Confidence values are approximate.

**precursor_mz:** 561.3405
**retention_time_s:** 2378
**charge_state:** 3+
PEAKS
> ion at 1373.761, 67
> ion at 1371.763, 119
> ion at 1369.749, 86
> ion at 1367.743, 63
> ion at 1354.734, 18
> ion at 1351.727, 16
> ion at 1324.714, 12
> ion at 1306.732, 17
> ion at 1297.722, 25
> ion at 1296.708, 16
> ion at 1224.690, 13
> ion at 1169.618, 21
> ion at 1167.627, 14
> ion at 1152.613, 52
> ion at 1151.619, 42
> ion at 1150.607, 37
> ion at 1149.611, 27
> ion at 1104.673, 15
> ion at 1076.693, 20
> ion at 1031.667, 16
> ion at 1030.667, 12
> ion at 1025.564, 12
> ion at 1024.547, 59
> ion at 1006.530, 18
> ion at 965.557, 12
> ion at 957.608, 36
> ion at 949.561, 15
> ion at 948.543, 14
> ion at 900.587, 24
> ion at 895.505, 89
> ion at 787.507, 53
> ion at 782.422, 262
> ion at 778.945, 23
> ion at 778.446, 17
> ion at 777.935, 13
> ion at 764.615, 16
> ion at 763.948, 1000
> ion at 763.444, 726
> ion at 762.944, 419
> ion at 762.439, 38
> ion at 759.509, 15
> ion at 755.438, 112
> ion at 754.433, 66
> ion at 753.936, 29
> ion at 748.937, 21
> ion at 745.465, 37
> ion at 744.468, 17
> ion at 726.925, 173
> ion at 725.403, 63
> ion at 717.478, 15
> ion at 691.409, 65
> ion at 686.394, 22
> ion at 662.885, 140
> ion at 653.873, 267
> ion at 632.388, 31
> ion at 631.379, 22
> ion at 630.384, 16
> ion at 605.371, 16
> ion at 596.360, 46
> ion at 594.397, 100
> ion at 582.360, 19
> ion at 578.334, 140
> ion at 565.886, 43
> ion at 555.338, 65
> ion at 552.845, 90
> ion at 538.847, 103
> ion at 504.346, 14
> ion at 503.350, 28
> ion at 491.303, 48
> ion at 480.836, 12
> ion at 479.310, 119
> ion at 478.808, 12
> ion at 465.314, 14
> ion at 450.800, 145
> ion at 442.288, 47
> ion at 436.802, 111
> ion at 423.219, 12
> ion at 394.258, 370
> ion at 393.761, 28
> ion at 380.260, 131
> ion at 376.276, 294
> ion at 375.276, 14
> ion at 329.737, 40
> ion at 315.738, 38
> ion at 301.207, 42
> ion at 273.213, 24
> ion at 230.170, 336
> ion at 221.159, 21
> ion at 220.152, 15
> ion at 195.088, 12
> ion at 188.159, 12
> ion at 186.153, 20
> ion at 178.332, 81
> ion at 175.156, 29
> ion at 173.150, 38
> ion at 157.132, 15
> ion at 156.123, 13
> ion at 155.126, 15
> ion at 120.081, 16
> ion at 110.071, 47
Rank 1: [+229.1629]-AK[+229.1629]EIGFSDK[+229.1629] (confidence 0.99)
Chemical formula: C68[13C]12H131N14[15N]3O21; Theoretical neutral mass: 1681.0019 Da; Cleavages seen: 8 of 8; Protein's organism: Homo sapiens; Measured neutral mass: 1681.000 Da; Residues the ladder does not order: none
Annotation: 120.08 = imm. F | 230.17 = intact tag | 273.21 = a1 | 301.21 = b1 | 329.74 = b2++ | 376.28 = y1 | 394.26 = b3++ | 442.29 = b4-NH3++ | 450.80 = b4++ | 479.31 = b5++ | 491.30 = y2 | 552.85 = b6++ | 555.34 = parent-H2O+++ | 578.33 = y3 | 596.36 = b7++ | 653.87 = b8++ | 691.41 = y8++ | 725.40 = y4 | 759.51 = a3 | 782.42 = y5 | 787.51 = b3 | 895.51 = y6 | 900.59 = b4 | 957.61 = b5 | 1006.53 = y7-H2O | 1024.55 = y7 | 1076.69 = a6 | 1104.67 = b6 | 1306.73 = b8

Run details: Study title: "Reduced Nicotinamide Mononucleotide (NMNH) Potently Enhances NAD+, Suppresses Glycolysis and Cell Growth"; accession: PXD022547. Organism: Homo sapiens. Experimental condition: material: cultured cells. The protein sample was treated with trypsin for digestion. How were the spectra acquired? On Orbitrap Fusion Lumos, using HCD.